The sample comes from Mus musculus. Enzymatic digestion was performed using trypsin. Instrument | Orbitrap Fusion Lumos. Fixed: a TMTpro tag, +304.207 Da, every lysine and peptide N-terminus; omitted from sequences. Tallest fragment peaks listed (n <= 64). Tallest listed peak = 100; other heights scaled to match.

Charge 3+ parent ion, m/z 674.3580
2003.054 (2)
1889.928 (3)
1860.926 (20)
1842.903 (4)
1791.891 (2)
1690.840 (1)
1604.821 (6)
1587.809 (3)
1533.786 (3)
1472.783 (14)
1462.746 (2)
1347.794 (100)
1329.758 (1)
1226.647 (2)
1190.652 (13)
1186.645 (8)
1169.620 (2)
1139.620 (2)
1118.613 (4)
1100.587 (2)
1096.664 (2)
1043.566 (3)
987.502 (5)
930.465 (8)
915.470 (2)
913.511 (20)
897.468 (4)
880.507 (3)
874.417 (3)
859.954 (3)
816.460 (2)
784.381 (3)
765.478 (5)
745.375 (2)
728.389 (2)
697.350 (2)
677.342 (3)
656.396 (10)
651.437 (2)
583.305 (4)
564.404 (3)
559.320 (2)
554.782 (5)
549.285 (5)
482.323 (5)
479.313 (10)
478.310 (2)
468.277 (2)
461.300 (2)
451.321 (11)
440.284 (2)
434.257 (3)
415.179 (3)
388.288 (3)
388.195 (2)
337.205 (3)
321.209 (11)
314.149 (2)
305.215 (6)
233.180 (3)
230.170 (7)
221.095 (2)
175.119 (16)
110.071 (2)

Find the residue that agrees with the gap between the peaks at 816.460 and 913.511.
A residue mass of 97.053, that of proline (P), matches the observed gap of 97.051.

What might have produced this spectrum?
EDQTSSRPGSLAALER
Confidence: 99%

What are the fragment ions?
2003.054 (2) ?
1889.928 (3) ?
1860.926 (20) ?
1842.903 (4) ?
1791.891 (2) ?
1690.840 (1) ?
1604.821 (6) b13
1587.809 (3) y15
1533.786 (3) b12
1472.783 (14) y14
1462.746 (2) b11
1347.794 (100) ?
1329.758 (1) ?
1226.647 (2) y12-NH3
1190.652 (13) ?
1186.645 (8) ?
1169.620 (2) ?
1139.620 (2) y11-NH3
1118.613 (4) ?
1100.587 (2) ?
1096.664 (2) ?
1043.566 (3) ?
987.502 (5) ?
930.465 (8) ?
915.470 (2) b15-NH3^2
913.511 (20) y9
897.468 (4) ?
880.507 (3) ?
874.417 (3) ?
859.954 (3) ?
816.460 (2) y8
784.381 (3) ?
765.478 (5) ?
745.375 (2) ?
728.389 (2) ?
697.350 (2) ?
677.342 (3) b3
656.396 (10) ?
651.437 (2) ?
583.305 (4) ?
564.404 (3) ?
559.320 (2) y5
554.782 (5) b7^2
549.285 (5) b2
482.323 (5) ?
479.313 (10) ?
478.310 (2) ?
468.277 (2) ?
461.300 (2) ?
451.321 (11) ?
440.284 (2) ?
434.257 (3) b1
415.179 (3) ?
388.288 (3) ?
388.195 (2) ?
337.205 (3) ?
321.209 (11) ?
314.149 (2) ?
305.215 (6) intact tag
233.180 (3) ?
230.170 (7) ?
221.095 (2) ?
175.119 (16) y1
110.071 (2) ?

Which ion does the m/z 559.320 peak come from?
The peak at m/z 559.320 is assigned to y5, which represents the last 5 residues (AALER), charge 1+.

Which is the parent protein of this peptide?
Smoothelin (Smtn, Q921U8), residues 731 to 746.